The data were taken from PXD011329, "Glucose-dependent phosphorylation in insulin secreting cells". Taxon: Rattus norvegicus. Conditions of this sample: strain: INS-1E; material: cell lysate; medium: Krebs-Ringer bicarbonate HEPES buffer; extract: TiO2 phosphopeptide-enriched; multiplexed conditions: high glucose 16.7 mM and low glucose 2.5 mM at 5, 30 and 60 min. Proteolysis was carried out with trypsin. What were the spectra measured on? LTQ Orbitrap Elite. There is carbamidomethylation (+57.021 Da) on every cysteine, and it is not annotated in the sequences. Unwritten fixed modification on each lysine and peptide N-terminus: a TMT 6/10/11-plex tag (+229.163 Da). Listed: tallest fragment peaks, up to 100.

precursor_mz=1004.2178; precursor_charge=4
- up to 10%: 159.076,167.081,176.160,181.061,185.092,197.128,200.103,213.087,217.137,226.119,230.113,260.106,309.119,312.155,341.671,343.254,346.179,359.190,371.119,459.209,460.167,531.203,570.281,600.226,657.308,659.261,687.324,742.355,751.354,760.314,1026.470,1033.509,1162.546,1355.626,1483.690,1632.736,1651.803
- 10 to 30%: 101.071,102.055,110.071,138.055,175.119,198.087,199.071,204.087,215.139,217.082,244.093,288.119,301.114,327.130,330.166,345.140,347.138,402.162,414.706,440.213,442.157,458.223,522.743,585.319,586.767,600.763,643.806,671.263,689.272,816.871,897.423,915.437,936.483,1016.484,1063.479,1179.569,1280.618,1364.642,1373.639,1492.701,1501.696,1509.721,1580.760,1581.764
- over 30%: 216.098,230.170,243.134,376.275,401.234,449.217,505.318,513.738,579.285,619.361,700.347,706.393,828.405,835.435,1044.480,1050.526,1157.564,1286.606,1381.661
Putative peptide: GNPSDQSELESQMITGAGDSEAAQTTENTESNEK [99%]
Mods: only the fixed ones
Calculated monoisotopic mass: 4012.8333 Da
Precursor error: +2.2 ppm
Matched intensity: 73%
Neutral mass: 4012.842 Da
Residues whose order the peaks leave open: G1-N2, P3-S4, I14-E21
Peak labels:
ion	m/z
b8	1044.480
y4	706.393
y1	376.275
b5	700.347
b6	828.405
b2	401.234
tag ion	230.170
b10	1286.606
b9	1157.564
y7	1050.526
y5	835.435
int. QS	216.098
y10	1381.661
y2	505.318
y3	619.361
int. EL	243.134
y6	936.483
b4	585.319
y9	1280.618
immonium Q	101.071
y8	1179.569
b7	915.437
int. SE-H2O	199.071
int. SE	217.082
int. QSEL	458.223
immonium E	102.055
int. QSE-H2O	327.130
int. QSE	345.140
b12	1501.696
int. IT	215.139
y11	1509.721
int. DQ	244.093
b11	1373.639
int. SQM	347.138
a8	1016.484
y11-NH3	1492.701
int. QS-H2O	198.087
y12 isotope	1581.764
b7-H2O	897.423
int. GAGD	301.114
int. SEA	288.119
int. SEL	330.166
y12	1580.760
int. SEL-H2O	312.155
int. QT	230.113
y7-NH3	1033.509
y13	1651.803
b13	1632.736
int. AQ	200.103
b11-H2O	1355.626
int. IT-H2O	197.128
int. PS	185.092
int. DQSE	460.167
int. QM	260.106
int. TG	159.076
y8-NH3	1162.546
int. MIT	346.179
b8-H2O	1026.470
b12-H2O	1483.690
int. PS-H2O	167.081
int. SELE	459.209